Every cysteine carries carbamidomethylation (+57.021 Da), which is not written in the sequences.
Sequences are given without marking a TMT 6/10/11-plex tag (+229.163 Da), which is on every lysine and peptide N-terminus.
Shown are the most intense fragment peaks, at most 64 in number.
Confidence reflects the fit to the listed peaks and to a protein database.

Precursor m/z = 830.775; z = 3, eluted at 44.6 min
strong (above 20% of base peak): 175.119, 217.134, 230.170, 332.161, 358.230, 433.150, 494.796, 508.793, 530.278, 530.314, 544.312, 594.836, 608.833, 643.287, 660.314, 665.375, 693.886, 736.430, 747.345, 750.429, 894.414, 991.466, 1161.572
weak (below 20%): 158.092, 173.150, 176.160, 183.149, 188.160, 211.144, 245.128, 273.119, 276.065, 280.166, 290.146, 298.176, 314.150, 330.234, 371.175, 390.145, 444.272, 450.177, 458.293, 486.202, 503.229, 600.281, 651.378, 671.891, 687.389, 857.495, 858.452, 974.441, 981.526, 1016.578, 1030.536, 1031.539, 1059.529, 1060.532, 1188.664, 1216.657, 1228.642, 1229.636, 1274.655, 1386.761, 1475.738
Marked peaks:
  158.092 y1-NH3
  175.119 y1
  183.149 internal LP-CO
  211.144 internal LP
  217.134 internal PF-CO
  230.170 whole tag
  245.128 internal PF
  273.119 y2-NH3
  276.065 internal CD
  280.166 internal SPL-H2O
  290.146 y2
  298.176 internal SPL
  314.150 internal PFS-H2O
  330.234 a1
  332.161 internal PFS
  358.230 b1
  371.175 internal PLC
  433.150 y3-NH3
  444.272 b4(2+)
  450.177 y3
  486.202 internal PLCD
  508.793 b5(2+)
  530.278 b3
  530.314 internal GDK
  544.312 b6(2+)
  608.833 b7(2+)
  643.287 y5-NH3
  660.314 y5
  665.375 b8(2+)
  687.389 internal KEAE
  693.886 b9(2+)
  747.345 y6
  750.429 b10(2+)
  894.414 y7
  974.441 y8-NH3
  991.466 y8
  1016.578 b5
  1161.572 y10
  1188.664 a7
  1216.657 b7
  1274.655 y11
  1386.761 b9
ID: QGDKEAELGLPFSPLCDR
How sure: 99%
Mods: only the fixed ones
Molecular formula: C103[13C]8H178N26[15N]2O34S
Explained intensity: 81%
Backbone bonds with an ion: 15 of 17
Order not fixed by the main ion series: G2-D3, P14-L15

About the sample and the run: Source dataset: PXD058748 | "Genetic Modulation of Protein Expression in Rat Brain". The analysed material came from Rattus norvegicus. Recorded for this sample: material: whole brain. Peptides were generated by digestion with trypsin. Tandem mass spectra were obtained on Orbitrap Fusion by means of HCD fragmentation.